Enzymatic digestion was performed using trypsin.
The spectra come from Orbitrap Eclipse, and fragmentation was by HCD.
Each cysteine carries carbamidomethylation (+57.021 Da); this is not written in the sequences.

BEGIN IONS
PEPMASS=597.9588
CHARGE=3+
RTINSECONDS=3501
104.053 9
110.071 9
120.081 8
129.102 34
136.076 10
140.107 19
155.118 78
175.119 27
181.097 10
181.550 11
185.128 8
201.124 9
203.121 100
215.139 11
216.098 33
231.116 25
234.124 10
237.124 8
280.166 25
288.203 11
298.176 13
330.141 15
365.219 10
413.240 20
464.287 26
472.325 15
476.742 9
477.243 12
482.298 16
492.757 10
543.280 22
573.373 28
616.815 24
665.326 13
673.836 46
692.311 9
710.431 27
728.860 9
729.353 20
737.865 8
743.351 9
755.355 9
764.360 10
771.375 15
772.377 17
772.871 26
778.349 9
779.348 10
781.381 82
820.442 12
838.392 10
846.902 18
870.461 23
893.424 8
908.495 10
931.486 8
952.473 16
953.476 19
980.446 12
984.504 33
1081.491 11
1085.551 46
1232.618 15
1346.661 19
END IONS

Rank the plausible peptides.
VMSQNFTNCHTK(prop)IR
How sure: fairly high
Other possibilities: -

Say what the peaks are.
203.121 -> a2; 781.381 -> y12++; 673.836 -> y10++; 1085.551 -> y8; 984.504 -> y7; 216.098 -> int SQ; 573.373 -> y4; 710.431 -> y5; 175.119 -> y1; 772.871 -> y12-NH3++; 231.116 -> b2; 616.815 -> y9++; 870.461 -> y6; 543.280 -> y8++; 729.353 -> y11-NH3++; 1346.661 -> y10; 846.902 -> y13++; 772.377 -> y12-H2O++; 472.325 -> y3; 1232.618 -> y9; 330.141 -> int SQN; 665.326 -> y10-NH3++; 288.203 -> y2; 492.757 -> y7++; 838.392 -> y13-NH3++; 104.053 -> immonium M; 110.071 -> immonium H; 728.860 -> y11-H2O++; 737.865 -> y11++; 120.081 -> immonium F